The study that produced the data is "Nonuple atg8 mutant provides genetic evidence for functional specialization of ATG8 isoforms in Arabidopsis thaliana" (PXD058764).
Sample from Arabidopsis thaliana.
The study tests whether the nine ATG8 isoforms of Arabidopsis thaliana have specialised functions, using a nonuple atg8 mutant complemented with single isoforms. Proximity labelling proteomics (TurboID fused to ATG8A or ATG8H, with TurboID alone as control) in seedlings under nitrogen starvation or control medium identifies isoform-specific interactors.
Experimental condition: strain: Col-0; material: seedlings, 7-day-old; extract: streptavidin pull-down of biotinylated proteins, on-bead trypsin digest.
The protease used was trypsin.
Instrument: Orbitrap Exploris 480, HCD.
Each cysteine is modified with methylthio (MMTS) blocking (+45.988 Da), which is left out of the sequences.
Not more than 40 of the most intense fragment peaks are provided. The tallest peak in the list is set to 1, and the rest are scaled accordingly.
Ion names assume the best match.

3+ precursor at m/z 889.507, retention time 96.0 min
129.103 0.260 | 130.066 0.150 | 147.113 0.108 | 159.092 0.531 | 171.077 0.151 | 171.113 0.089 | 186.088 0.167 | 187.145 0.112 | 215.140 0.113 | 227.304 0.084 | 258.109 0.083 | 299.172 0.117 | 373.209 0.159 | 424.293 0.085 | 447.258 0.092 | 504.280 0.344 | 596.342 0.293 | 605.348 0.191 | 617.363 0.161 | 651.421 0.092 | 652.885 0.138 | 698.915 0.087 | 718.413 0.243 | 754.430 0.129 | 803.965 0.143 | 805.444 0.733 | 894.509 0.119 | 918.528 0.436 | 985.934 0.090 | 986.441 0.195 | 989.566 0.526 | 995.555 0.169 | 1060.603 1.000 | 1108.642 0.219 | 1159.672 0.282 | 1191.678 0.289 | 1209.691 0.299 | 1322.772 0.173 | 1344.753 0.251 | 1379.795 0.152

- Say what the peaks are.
  y1 +K 147.11
y4 +NSV 447.26
y5 +G 504.28
y6 +I 617.36
y7 +T 718.41
y8 +S 805.44
y9 +I 918.53
y10 +A 989.57
y11 +A 1060.60
y12 +V 1159.67
y14 +GQ 1344.75
b4 424.29
b6 +NL 651.42
b9 +GGE 894.51
b10 +T 995.56
b11 +L 1108.64
b12 +T 1209.69
b12^2+ 605.35
b13 +I 1322.77
b14 +G 1379.80
b15^2+ +Q 754.43
b16^2+ +V 803.97
y1-18 129.10
b12-18 1191.68
b12-18^2+ 596.34
b13-18^2+ 652.89
internal-LG 171.11
internal-GQ 186.09
internal-TL-28 187.15
internal-TL 215.14
internal-IGQ 299.17
internal-AIST 373.21

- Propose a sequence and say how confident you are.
  KPVVNLGGETLTIGQVAAISTIGNSVK - confident

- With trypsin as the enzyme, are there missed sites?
  No, none.